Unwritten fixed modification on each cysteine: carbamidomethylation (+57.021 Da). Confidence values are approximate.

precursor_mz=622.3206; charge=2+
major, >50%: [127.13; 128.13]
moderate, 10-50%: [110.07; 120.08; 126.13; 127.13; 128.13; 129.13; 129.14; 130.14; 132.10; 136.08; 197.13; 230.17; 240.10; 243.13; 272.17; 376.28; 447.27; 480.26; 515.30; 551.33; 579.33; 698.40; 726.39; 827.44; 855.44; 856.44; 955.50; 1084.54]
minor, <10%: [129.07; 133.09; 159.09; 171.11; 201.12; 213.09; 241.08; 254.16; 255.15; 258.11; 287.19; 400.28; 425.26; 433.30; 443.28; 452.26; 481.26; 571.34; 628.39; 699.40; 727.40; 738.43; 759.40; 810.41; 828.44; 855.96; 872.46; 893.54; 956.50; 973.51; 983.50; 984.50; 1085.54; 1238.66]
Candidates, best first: no reliable match
Neutral mass: 1242.627 Da

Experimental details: The origin of the sample is Mus musculus. The sample: strain: C57BL/6J; material: pancreatic islets. Fragment masses are of low resolution, good to about 0.5 m/z.